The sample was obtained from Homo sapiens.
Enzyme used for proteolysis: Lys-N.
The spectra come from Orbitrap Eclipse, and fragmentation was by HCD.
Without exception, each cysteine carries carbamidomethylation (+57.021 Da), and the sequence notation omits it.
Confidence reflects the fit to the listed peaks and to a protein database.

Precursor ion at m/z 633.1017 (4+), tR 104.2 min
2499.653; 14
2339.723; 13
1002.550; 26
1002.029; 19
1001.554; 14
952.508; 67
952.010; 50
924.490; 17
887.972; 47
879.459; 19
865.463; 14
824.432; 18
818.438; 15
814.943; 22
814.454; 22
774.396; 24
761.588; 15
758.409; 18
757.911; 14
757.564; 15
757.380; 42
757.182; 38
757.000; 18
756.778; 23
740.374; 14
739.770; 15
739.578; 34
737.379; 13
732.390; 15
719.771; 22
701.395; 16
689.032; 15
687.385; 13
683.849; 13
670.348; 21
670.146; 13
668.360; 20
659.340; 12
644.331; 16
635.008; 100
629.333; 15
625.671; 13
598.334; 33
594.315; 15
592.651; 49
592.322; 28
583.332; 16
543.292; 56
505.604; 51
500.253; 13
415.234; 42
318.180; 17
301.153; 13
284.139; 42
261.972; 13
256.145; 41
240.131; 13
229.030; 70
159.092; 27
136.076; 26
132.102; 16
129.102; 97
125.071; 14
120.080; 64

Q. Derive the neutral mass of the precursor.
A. The calculation (m/z − 1.00728) × 4 returns 2528.378 Da.

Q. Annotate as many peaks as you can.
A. {"y(1)": 132.102, "y(2)": 318.180, "y(3)": 415.234, "y(19)+++": 758.409, "b(11)++": 644.331, "b(13)++": 757.911, "b(13)+++": 505.604, "b(14)++": 814.454, "b(14)+++": 543.292, "b(15)++": 887.972, "b(15)+++": 592.322, "b(16)++": 952.010, "b(16)+++": 635.008, "b(17)++": 1001.554, "b(2)-NH3": 240.131, "b(2)-H2O++": 120.080, "b(15)-NH3++": 879.459, "W immonium": 159.092, "b(15)+++ 13C": 592.651, "b(16)++ 13C": 952.508}

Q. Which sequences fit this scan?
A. KQVPAHARDFHINLFQVLPWL
Conf.: very strong

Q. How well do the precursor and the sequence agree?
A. Computed m/z 633.1024, giving -1.1 ppm error.

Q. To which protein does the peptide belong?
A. Complement factor B (CFB, P00751), residues 732 to 752.

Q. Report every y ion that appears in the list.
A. y1, y2, y3 and y19.